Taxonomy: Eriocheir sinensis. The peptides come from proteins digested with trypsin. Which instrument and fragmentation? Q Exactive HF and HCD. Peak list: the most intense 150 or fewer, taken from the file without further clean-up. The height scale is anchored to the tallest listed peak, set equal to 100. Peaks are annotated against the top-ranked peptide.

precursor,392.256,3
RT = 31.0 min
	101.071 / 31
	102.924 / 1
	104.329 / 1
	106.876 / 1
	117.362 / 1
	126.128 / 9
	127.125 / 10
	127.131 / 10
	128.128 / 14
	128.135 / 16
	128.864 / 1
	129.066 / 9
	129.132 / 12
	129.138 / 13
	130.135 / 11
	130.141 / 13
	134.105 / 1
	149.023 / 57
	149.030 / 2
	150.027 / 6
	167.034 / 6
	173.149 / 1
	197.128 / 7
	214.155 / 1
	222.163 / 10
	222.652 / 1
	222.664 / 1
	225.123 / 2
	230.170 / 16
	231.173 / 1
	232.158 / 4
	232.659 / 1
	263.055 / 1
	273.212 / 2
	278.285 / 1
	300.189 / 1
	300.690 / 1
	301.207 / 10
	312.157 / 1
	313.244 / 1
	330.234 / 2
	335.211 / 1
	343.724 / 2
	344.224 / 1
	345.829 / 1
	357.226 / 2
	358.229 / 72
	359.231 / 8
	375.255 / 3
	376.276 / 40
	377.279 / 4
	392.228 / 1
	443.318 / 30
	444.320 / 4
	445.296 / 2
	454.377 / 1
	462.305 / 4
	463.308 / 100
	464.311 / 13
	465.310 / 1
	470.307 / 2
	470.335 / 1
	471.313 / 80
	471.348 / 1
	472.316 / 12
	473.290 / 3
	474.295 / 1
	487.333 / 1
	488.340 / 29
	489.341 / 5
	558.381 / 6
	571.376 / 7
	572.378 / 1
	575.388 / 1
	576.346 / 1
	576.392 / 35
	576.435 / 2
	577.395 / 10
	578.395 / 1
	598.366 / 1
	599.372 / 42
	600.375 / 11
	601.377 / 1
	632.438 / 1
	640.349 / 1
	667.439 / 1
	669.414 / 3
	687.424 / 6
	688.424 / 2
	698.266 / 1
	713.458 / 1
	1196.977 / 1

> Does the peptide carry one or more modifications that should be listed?
Yes, namely a TMT 6/10/11-plex tag on the N-terminus and a TMT 6/10/11-plex tag on K7.

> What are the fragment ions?
376.276  y1 +K[TMT6plex]
463.308  y2 +S
232.158  y2 2+
576.392  y3 +L
301.207  b1 +[TMT6plex]-A
358.229  b2 +G
471.313  b3 +I
599.372  b4 +Q
445.296  y2-H2O
558.381  y3-H2O
687.424  y4-NH3
343.724  y4-H2O 2+
273.212  a1
330.234  a2
443.318  a3
571.376  a4
101.071  imm(Q)
230.170  intact tag
126.128  reporter
127.125  reporter
127.131  reporter
128.128  reporter
128.135  reporter
129.132  reporter
129.138  reporter
130.135  reporter
130.141  reporter
231.173  intact tag 13C
232.659  y2 2+ 13C
344.224  y4-H2O 2+ 13C
359.231  b2 13C
377.279  y1 13C
444.320  a3 13C
464.311  y2 13C
465.310  y2 13C2
472.316  b3 13C
572.378  a4 13C
577.395  y3 13C
578.395  y3 13C2
600.375  b4 13C
601.377  b4 13C2
688.424  y4-NH3 13C

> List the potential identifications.
[TMT6plex]-AGIQLSK[TMT6plex]
Conf.: 98%
Alternatives: none in contention